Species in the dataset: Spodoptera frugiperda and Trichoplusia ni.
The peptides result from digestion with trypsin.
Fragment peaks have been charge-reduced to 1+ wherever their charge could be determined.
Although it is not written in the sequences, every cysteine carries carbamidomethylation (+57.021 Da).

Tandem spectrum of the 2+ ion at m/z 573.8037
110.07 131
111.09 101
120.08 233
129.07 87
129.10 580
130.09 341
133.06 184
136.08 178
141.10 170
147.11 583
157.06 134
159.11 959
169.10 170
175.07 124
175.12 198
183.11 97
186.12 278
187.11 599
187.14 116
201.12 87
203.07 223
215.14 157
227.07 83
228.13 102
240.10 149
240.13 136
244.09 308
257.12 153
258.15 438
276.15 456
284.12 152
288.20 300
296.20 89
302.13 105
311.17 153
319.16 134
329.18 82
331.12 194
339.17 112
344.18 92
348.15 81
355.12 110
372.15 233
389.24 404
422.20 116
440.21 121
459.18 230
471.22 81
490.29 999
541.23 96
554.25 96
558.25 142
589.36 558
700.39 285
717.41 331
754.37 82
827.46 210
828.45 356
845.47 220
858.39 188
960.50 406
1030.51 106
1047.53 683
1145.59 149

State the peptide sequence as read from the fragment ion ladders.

The precursor m/z of 573.8037 at charge 2+ translates to a neutral mass of 1145.593 Da.

With water plus a proton (19.018) as the starting point, the y ladder from the C-terminus reads:
y1 147.11: +128.09 = K
y2 276.15: +129.04 = E
y3 389.24: +113.09 = L/I
y4 490.29: +101.05 = T
y5 589.36: +99.07 = V
y6 717.41: +128.05 = Q
y7 845.47: +128.06 = Q
y8 960.50: +115.03 = D
y9 1047.53: +87.03 = S
Between the last y ion and the whole peptide (MH+): 99.07 = V

b-ion series, N-terminus onward, starting at 1.007 (a proton):
b2 187.11: +186.10 = maybe S + V; order not shown
b3 302.13: +115.02 = D
b5 558.25: +256.12 = maybe Q + Q

With a calculated mass of 1145.593 Da, VSDQQVTLEK is the matched peptide. The ladders do not distinguish L from I.

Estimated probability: 0.99
Interpreted peaks: 147.11 [y1]; 276.15 [y2]; 389.24 [y3]; 490.29 [y4]; 589.36 [y5]; 717.41 [y6]; 845.47 [y7]; 960.50 [y8]; 1047.53 [y9]; 187.11 [b2]; 302.13 [b3]; 558.25 [b5]; 129.10 [y1-H2O]; 130.09 [y1-NH3]; 258.15 [y2-H2O]; 700.39 [y6-NH3]; 827.46 [y7-H2O]; 828.45 [y7-NH3]; 1030.51 [y9-NH3]; 169.10 [b2-H2O]; 284.12 [b3-H2O]; 541.23 [b5-NH3]; 159.11 [a2]; 175.07 [internal SD-CO]; 183.11 [internal VT-H2O]; 201.12 [internal VT]; 203.07 [internal SD]; 215.14 [internal TL]; 228.13 [internal QV]; 244.09 [internal DQ]; 257.12 [internal QQ]; 311.17 [internal QVT-H2O]; 329.18 [internal QVT]; 331.12 [internal SDQ]; 344.18 [internal TLE]; 372.15 [internal DQQ]; 459.18 [internal SDQQ]; 471.22 [internal DQQV]